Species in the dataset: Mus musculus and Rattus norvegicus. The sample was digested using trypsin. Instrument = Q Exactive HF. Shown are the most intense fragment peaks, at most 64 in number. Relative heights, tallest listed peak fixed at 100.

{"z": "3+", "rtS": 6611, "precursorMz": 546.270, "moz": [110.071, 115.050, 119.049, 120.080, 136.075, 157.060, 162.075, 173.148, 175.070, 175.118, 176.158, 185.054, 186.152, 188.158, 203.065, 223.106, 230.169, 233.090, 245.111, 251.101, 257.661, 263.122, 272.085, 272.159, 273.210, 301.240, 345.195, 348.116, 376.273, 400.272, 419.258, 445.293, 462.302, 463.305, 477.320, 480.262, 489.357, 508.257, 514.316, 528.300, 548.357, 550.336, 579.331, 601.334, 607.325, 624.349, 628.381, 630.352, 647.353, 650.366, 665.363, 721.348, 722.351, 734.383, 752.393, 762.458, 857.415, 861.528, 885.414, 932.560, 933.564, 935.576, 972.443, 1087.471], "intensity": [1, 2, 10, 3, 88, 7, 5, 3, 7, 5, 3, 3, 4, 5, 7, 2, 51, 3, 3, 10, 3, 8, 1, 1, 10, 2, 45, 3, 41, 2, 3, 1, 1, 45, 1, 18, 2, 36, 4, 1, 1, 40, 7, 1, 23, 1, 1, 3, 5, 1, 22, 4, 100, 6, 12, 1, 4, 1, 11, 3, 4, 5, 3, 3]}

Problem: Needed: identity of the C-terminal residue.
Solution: Lysine [K].

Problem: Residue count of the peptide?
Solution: A total of 10 residues.

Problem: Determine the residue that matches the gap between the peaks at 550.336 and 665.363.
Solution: The spacing comes out at 115.027. That corresponds to aspartate (D), residue mass 115.027.

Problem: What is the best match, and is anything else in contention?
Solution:
1. [TMT6plex]-DYVDYSDSSK[TMT6plex]: 0.99

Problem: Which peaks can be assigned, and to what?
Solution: {"722.351": "b(4)", "136.075": "imm Y", "230.169": "whole tag", "345.195": "b(1)", "463.305": "y(2)", "376.273": "y(1)", "550.336": "y(3)", "508.257": "b(2)", "607.325": "b(3)", "665.363": "y(4)", "480.262": "a(2)", "752.393": "y(5)", "885.414": "b(5)", "251.101": "int(YS)", "579.331": "a(3)", "157.060": "int(SS-H2O)", "175.070": "int(SS)", "203.065": "int(SD)", "734.383": "y(5)-H2O", "647.353": "y(4)-H2O", "857.415": "a(5)", "1087.471": "b(7)", "233.090": "int(YS-H2O)", "972.443": "b(6)", "185.054": "int(SD-H2O)", "223.106": "int(YS-CO)", "445.293": "y(2)-H2O"}